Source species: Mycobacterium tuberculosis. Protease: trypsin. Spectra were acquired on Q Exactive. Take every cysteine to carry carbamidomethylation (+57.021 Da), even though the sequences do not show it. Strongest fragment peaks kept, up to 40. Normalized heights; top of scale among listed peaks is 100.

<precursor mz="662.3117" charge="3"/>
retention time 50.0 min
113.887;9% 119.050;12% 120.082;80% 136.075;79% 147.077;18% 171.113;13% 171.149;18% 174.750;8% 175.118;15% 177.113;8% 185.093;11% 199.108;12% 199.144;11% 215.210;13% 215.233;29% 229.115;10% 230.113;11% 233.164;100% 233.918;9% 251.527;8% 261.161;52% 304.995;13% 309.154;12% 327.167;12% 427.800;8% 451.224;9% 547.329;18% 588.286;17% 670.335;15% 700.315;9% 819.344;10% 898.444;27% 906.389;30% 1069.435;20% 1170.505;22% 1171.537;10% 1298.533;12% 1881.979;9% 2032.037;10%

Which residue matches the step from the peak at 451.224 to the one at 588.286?
The spacing of 137.062 matches histidine (H), whose residue mass is 137.059.

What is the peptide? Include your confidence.
1) LFLDPTQTYSCAHFER - confident, 99%

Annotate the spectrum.
120.08,F immonium
136.08,Y immonium
171.11,int(PT-CO)
175.12,y1+
199.11,int(PT)
229.12,int(LD)
230.11,int(TQ)
233.16,a2+
261.16,b2+
309.15,int(PTQ-H2O)
327.17,int(PTQ)
451.22,y3+
588.29,y4+
700.32,y11++
819.34,y6+
906.39,y7+
1069.44,y8+
1170.51,y9+
1298.53,y10+